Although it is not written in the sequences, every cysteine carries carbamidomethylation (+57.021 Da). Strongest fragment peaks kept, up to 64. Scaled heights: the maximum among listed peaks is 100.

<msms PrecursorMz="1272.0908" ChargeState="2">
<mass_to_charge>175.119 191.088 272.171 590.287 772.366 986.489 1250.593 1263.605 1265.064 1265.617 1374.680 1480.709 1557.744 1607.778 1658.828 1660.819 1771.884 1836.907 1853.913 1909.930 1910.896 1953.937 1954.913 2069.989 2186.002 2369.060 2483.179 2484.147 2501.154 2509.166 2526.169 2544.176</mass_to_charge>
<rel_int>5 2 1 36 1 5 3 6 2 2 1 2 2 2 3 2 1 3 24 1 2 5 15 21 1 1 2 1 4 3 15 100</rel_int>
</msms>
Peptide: MNLDTDTQYAFTRPIADHMFR
ID confidence: probable, 90%
Could also be: none
Molecular formula: C111H167N31O34S2
Error: -2.5 ppm
Explained intensity: 34%
Bonds covered: 5 of 20
Precursor neutral mass: 2542.167 Da
Order taken from the database: M1-D4, T5-D6, T7-R13, P14-D17, H18-F20
Ion assignments: y1 175.119, y4 590.287, y8 986.489, y13-NH3 1607.778, y15 1853.913, y17 2069.989, b20 2369.060

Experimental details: The sample was obtained from Streptomyces rimosus subsp. rimosus. Peptides were generated by digestion with trypsin. Instrument of acquisition: Q Exactive HF. Note that fragments of known charge are reported as if singly charged.